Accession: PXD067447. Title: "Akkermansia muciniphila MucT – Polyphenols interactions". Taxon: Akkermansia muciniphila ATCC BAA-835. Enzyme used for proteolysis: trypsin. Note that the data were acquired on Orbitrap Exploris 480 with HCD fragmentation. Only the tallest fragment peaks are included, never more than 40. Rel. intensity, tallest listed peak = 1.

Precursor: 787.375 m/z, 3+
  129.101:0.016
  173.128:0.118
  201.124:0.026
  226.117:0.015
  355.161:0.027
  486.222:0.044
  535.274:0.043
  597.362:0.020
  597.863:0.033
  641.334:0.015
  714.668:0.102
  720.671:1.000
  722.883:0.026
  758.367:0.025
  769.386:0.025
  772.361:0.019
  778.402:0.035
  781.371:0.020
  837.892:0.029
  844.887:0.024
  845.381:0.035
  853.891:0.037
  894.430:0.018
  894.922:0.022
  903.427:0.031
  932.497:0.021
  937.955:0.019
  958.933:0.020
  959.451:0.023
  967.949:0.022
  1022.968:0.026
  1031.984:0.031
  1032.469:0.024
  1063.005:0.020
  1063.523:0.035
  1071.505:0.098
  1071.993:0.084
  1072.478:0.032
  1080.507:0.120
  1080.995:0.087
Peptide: SLPGAEVYASSNDGRVRDHC[Propionamide]R
Match probability: 40%
Other contenders: none
Interpreted peaks: a2 = 173.128; b2 = 201.124; int(PGA) = 226.117; int(PGAE) = 355.161; y3 = 486.222; y8 2+ = 535.274; y19 3+ = 720.671; y20 3+ = 758.367; y13 2+ = 772.361; prec-H2O 3+ = 781.371; y14-H2O 2+ = 844.887; y14-NH3 2+ = 845.381; y14 2+ = 853.891; y15-H2O 2+ = 894.430; y15-NH3 2+ = 894.922; y15 2+ = 903.427; b18 2+ = 937.955; y16-H2O 2+ = 958.933; y16 2+ = 967.949; y18-H2O 2+ = 1022.968; y18 2+ = 1031.984; y19-H2O 2+ = 1071.505; y19-NH3 2+ = 1071.993; y19 2+ = 1080.507